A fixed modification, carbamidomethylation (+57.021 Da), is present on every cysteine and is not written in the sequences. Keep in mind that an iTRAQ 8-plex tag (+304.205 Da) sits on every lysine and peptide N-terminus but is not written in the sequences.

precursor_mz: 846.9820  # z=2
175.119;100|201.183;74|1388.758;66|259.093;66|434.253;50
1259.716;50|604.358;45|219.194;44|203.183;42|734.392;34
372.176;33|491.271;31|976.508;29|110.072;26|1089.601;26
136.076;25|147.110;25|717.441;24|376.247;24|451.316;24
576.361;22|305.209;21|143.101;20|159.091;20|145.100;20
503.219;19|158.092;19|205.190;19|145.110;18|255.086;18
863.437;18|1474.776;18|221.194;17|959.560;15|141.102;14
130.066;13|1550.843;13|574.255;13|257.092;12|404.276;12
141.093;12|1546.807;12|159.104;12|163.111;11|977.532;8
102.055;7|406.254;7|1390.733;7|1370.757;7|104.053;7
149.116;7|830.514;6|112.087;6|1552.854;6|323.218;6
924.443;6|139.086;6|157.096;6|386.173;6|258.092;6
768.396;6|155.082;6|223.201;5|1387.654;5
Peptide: EGLILEANNFLR (prob. 0.99)
PTMs: only the fixed ones | Molecular formula: C69[13C]7H125N20[15N]O22 | Intensity explained: 43% | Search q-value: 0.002
What each peak is: 175.119 -> y1, 734.392 -> y6, 863.437 -> y7, 976.508 -> y8, 1089.601 -> y9, 1259.716 -> y11, 434.253 -> b1, 491.271 -> b2, 604.358 -> b3, 717.441 -> b4, 830.514 -> b5, 959.560 -> b6, 158.092 -> y1-NH3, 1388.758 -> b10-NH3, 406.254 -> a1, 576.361 -> a3, 102.055 -> Imm-E, 112.087 -> Imm-R-NH3, 305.209 -> intact tag

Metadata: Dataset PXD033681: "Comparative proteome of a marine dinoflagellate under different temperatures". Derived from Prorocentrum donghaiense. Recorded for this sample: material: cells; medium: K medium in filtered seawater (30 psu); itraq mix: 19, 22, 25 and 28 °C, two biological replicates each. Protease: trypsin. Instrument used: Q Exactive. Fragmentation used: HCD.